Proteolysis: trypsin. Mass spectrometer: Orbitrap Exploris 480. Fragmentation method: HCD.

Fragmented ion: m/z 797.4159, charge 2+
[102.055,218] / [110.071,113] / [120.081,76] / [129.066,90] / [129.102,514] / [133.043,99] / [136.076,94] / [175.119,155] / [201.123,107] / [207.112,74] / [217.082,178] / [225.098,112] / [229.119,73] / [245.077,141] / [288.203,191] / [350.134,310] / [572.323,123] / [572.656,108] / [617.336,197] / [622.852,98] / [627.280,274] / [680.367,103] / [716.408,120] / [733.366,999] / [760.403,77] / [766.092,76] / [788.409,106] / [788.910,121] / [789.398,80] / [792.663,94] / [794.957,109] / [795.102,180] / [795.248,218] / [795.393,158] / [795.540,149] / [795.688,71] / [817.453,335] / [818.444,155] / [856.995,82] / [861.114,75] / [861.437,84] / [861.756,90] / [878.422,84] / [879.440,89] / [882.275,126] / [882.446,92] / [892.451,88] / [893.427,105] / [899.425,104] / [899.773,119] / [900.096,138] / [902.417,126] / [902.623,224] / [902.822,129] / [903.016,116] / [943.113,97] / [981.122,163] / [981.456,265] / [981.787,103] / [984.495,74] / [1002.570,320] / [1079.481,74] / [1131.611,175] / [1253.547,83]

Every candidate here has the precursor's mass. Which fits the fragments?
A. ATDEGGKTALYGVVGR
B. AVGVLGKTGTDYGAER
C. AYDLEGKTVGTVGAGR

C; AYDLEGKTVGTVGAGR. Matched b and y ions by option: 1 for A, 1 for B and 10 for C.

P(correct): 0.99
Fragment annotation: imm. E at 102.055; imm. Y at 136.076; y1 at 175.119; a2 at 207.112; b3 at 350.134; y7 at 617.336; y13++ at 622.852; y14++ at 680.367; y8 at 716.408; prec-H2O++ at 788.409; prec-NH3++ at 788.910; y9 at 817.453; b8 at 878.422; y11 at 1002.570; y12 at 1131.611